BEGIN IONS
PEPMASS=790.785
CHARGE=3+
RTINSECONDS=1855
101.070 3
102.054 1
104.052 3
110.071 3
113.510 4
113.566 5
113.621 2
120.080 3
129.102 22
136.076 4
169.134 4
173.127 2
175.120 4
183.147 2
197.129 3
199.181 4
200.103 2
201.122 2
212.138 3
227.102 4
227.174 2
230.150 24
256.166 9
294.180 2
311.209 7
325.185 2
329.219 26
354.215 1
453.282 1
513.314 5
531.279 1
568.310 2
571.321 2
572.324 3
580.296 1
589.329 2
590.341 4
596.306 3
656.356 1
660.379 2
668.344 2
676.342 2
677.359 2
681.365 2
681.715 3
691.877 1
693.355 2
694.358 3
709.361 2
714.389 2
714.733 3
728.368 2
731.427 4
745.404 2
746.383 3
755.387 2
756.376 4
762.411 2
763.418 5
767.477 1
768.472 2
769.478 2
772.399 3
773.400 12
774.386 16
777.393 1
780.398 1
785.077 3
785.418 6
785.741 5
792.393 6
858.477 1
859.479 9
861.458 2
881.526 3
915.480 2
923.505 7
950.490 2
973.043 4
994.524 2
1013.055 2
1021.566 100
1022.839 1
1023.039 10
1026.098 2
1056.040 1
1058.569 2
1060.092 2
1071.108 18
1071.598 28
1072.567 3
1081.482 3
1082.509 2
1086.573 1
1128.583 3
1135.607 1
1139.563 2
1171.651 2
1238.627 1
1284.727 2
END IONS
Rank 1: TKVPVQPLRISGAYEAFPIGAR - 99%
Chemical formula: C109H176N30O29
Calculated monoisotopic mass: 2369.3219 Da
Explained intensity: 48%
Protein: Phospholipid/glycerol acyltransferase (Amuc_0595, B2UPF5)
Position in protein: 135-156
Measured neutral mass: 2369.333 Da
Residues the ladder does not order: T1-K2, P7-R9, S11-E15, P18-A21
Identified fragments:
1021.566,y19++
329.219,b3
230.150,b2
1071.108,y20++
859.479,y16++
923.505,y17++
311.209,b3-H2O
513.314,y5
169.134,internal-VP-CO
973.043,y18++
731.427,y7
175.120,y1
136.076,imm Y
197.129,internal-VP
212.138,b2-H2O
101.070,imm Q
120.080,imm F
325.185,internal-PVQ
1013.055,y19-NH3++
660.379,y6
676.342,y13++
745.404,y14-H2O++
201.122,internal-IS
714.389,y7-NH3
102.054,imm E
1238.627,y12

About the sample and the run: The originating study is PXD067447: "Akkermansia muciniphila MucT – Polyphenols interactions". The analysed material came from Akkermansia muciniphila ATCC BAA-835. Sample conditions: strain: MucT (ATCC BAA-835); material: cells; medium: basal medium; treatment: vehicle control; time: 12 h. Proteolytic enzyme: trypsin. Instrument and fragmentation method: Orbitrap Exploris 480, HCD.